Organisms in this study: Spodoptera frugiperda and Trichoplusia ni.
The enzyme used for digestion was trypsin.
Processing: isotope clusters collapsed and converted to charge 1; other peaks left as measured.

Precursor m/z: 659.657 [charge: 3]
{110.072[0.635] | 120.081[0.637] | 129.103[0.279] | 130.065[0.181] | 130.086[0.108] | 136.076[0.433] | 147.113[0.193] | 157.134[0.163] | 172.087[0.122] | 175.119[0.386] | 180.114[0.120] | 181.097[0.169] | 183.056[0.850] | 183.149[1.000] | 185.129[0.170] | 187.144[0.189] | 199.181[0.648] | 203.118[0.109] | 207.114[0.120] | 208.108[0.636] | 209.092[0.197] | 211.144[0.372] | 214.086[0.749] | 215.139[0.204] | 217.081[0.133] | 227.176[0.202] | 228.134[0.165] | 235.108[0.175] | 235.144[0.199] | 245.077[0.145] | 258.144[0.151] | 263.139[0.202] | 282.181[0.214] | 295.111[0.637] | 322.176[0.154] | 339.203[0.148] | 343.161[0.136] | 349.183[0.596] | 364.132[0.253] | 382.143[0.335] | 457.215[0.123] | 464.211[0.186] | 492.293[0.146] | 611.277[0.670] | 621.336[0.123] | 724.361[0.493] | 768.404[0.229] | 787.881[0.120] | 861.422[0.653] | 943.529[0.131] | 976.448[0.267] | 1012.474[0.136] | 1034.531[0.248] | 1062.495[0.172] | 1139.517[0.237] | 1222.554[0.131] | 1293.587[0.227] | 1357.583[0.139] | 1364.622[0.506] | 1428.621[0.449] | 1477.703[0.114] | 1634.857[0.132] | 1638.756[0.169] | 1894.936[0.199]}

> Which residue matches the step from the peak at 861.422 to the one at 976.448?
The residue matching the gap of 115.026 is aspartate (D), residue mass 115.027.

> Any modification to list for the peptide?
Modified: yes (oxidation on M8).

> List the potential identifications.
QPIPIAAM(+15.99)YDHLFDSSR, probability 99%

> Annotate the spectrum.
110.072 [Imm-H]; 120.081 [Imm-F]; 136.076 [Imm-Y]; 175.119 [y1]; 208.108 [b2-H2O]; 209.092 [b2-NH3]; 282.181 [int(PIA)]; 322.176 [b3-NH3]; 339.203 [b3]; 349.183 [y3]; 382.143 [int(AM(+15.99)Y)]; 464.211 [y4]; 611.277 [y5]; 724.361 [y6]; 861.422 [y7]; 976.448 [y8]; 1139.517 [y9]; 1222.554 [y10-CH4SO]; 1293.587 [y11-CH4SO]; 1357.583 [y11]; 1364.622 [y12-CH4SO]; 1428.621 [y12]; 1477.703 [y13-CH4SO]; 1638.756 [y14]

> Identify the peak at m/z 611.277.
m/z 611.277 is due to y5, that is, the last 5 residues (FDSSR), charge 1+.